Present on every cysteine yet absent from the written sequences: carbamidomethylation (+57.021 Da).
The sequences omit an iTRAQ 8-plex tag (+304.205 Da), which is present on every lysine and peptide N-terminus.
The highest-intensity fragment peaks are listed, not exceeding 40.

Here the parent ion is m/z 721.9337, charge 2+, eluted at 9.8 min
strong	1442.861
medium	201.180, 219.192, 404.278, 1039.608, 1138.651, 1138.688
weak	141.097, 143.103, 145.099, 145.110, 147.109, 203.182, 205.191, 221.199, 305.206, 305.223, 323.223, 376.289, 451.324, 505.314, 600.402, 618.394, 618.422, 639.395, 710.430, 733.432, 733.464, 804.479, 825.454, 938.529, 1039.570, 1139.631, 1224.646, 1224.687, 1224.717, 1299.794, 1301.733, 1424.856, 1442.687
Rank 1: VTLDASTK (0.99)
Chemical formula: C49[13C]14H111N15[15N]2O20 | Error: -5.1 ppm | Intensity explained: 66% | Bonds covered: 6 of 7 | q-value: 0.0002 | Observed mass: 1441.853 Da | Residues the ladder does not order: S6-T7
Peaks accounted for:
376.289  a_1+
404.278  b_1+
451.324  y_1+
600.402  b_3-H2O+
618.422  b_3+
639.395  y_3+
710.430  y_4+
733.432  b_4+
804.479  b_5+
825.454  y_5+
938.529  y_6+
1039.608  y_7+
1442.861  precursor+

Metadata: Sample species: Arachis hypogaea. Cleavage enzyme: trypsin. Instrument = TripleTOF 5600.